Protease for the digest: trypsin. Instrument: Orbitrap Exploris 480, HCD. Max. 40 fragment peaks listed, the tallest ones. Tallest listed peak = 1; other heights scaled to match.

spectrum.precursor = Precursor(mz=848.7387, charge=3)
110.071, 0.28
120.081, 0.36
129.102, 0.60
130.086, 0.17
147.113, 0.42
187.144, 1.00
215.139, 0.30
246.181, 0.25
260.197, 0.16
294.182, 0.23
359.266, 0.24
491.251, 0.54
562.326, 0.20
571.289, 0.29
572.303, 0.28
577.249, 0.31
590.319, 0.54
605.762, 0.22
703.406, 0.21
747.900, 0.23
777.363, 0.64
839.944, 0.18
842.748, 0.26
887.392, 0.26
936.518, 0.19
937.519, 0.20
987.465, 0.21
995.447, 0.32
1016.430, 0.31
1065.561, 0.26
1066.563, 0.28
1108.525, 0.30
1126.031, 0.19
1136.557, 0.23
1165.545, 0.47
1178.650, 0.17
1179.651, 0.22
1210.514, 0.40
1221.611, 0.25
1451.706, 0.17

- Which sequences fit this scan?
  TIGEDHNLDILLGHENSDYNFK [confident]

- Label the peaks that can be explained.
  y1 = 147.113 | y2 = 294.182 | y4 = 571.289 | y7 = 887.392 | y8 = 1016.430 | y9²⁺ = 577.249 | y10 = 1210.514 | y10²⁺ = 605.762 | y20²⁺ = 1165.545 | y20³⁺ = 777.363 | b2 = 215.139 | b9 = 995.447 | b10 = 1108.525 | b11 = 1221.611 | b18²⁺ = 987.465 | y1-H2O = 129.102 | y1-NH3 = 130.086 | a2 = 187.144 | imm(H) = 110.071 | imm(F) = 120.081